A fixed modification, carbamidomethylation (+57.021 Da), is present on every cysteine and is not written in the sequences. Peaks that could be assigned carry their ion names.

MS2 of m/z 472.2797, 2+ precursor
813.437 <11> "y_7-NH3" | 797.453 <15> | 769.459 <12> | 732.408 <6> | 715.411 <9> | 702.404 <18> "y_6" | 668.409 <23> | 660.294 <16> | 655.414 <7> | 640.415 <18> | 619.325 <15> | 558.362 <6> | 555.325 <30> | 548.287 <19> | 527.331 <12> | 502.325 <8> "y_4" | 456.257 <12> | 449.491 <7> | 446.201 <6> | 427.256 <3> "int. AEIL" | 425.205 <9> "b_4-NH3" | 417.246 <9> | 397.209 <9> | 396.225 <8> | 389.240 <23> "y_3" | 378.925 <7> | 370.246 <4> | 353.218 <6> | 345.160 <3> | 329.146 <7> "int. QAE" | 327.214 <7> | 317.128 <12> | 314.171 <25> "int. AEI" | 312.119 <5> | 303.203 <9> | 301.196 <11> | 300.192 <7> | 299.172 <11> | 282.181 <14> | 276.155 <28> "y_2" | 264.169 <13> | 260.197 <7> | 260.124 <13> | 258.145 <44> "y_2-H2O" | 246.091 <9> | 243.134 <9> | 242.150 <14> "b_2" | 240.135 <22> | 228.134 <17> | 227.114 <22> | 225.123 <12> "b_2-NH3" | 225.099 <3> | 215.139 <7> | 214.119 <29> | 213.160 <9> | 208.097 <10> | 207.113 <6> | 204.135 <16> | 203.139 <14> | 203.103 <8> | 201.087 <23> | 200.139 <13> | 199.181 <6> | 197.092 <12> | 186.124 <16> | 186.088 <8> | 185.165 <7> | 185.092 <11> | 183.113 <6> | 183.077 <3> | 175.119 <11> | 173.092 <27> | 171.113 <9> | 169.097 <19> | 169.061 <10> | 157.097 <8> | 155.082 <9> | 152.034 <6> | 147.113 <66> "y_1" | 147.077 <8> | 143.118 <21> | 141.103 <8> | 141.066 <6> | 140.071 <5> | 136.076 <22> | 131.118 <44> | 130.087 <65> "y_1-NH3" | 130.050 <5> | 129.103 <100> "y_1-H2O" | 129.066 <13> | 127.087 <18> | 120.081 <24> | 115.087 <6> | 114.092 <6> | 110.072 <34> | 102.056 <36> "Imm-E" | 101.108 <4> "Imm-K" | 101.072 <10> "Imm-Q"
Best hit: LQAEILEK
Assignment confidence: fairly high
Modifications: none | Formula: C42H74N10O14 | Theoretical neutral mass: 942.5386 Da | Share of listed intensity explained: 33% | Backbone bonds with an ion: 5 of 7 | Protein: AIG1-type G domain-containing protein (LOC100147160, A0A3Q2GW83) | Residues: 213-220 | Residues whose order the peaks leave open: L1-Q2, A3-E4

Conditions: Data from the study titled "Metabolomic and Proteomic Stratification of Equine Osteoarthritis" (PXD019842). The sample originates from Equus caballus. Experimental condition: material: synovial fluid; extract: ProteoMiner depleted. Cleavage enzyme: trypsin. The measurements were made on Q Exactive.